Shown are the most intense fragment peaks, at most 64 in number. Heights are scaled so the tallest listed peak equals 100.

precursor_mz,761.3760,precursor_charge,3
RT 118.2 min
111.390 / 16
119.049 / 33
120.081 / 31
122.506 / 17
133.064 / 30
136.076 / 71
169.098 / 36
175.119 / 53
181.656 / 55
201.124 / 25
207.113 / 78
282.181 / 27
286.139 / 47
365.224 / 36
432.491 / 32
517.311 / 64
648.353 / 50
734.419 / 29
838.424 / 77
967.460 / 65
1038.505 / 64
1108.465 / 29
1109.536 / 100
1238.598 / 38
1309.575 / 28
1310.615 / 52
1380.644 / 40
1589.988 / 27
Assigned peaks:
175.119: y1
517.311: y5
648.353: y6
838.424: y7
967.460: y8
1038.505: y9
1109.536: y10
1238.598: y11
1380.644: y13
207.113: a2
169.098: internal PA
201.124: internal VT
282.181: internal LPA
286.139: internal DGL
136.076: imm Y
Plausible peptides:
  AYDGLPALTAAEAAEW[Trp->Kynurenin]MVTAAR, probability 40%
Measured neutral mass: 2281.106 Da

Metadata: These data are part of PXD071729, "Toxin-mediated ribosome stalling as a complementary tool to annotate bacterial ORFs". Sample source (organism): Mycobacterium tuberculosis H37Rv. Cultures induced with anhydrotetracycline 36 h, labelled with azidohomoalanine 12 h; newly synthesized proteins captured on alkyne click-chemistry resin, on-column trypsin digestion; label-free LC-MS/MS on Orbitrap Eclipse. enzyme=trypsin. Data were collected on Orbitrap Eclipse.